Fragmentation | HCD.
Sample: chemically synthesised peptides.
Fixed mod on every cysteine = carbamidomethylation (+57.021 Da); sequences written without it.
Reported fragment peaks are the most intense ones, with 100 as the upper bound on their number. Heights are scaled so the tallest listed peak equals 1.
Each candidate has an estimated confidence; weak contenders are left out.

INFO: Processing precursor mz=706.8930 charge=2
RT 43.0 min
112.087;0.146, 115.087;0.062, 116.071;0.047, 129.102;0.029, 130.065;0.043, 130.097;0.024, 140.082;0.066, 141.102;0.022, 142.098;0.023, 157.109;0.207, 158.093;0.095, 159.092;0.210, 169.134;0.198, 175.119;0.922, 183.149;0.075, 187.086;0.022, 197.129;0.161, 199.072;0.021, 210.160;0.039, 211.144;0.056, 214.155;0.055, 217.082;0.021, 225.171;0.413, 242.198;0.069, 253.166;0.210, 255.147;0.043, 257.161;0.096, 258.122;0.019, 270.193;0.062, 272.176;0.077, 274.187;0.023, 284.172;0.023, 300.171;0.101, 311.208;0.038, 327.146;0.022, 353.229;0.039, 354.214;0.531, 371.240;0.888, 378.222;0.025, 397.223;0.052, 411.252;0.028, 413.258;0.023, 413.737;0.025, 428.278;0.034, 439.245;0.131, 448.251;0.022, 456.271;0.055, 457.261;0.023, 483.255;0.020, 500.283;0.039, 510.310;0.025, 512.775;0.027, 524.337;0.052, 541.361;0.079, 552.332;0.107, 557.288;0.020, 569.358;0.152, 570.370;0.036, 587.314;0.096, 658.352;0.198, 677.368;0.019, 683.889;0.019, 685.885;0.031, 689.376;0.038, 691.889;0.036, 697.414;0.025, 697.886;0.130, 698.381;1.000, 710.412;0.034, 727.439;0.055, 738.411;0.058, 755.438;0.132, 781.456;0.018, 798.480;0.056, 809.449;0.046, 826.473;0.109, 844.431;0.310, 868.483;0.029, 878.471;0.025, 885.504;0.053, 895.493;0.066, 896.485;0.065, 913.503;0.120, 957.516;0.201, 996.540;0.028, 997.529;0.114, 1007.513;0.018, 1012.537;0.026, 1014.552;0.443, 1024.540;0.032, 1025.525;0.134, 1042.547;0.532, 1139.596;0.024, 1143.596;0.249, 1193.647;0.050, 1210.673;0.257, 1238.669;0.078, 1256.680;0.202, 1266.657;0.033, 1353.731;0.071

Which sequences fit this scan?
RLWLWASEPVR
How sure: confident

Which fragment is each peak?
698.381: precursor-NH3++; 175.119: y1+; 371.240: y3+; 1042.547: b8+; 354.214: y3-NH3+; 1014.552: a8+; 844.431: y7+; 1210.673: a10+; 1143.596: y9+; 159.092: Imm-W; 253.166: b2-NH3+; 157.109: y1-H2O+; 1256.680: y10+; 957.516: y8+; 658.352: y6+; 169.134: internal PV-CO; 197.129: internal PV; 569.358: b4+; 112.087: Imm-R-NH3; 1025.525: b8-NH3+; 755.438: b5+; 439.245: b3-NH3+; 697.886: precursor-H2O++; 913.503: b7+; 826.473: b6+; 552.332: b4-NH3+; 300.171: internal LW; 587.314: y5+; 257.161: y2-NH3+; 158.093: y1-NH3+; 541.361: a4+; 1238.669: b10+; 272.176: internal LW-CO; 242.198: a2+; 895.493: b7-H2O+; 896.485: b7-NH3+; 270.193: b2+; 738.411: b5-NH3+; 798.480: a6+; 456.271: b3+; 727.439: a5+; 885.504: a7+; 809.449: b6-NH3+; 353.229: y3-H2O+; 500.283: y4+; 428.278: a3+; 1024.540: b8-H2O+; 512.775: b8-H2O++; 413.737: b6++; 378.222: b5++; 1139.596: b9+; 274.187: y2+; 413.258: internal LWL; 457.261: b7++; 448.251: b7-H2O++; 217.082: internal SE; 199.072: internal SE-H2O; 483.255: y4-NH3+; 557.288: internal WLWA; 258.122: internal WA

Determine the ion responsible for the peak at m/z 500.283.
The identity of the m/z 500.283 peak is y4+: the last 4 residues (EPVR), charge 1+.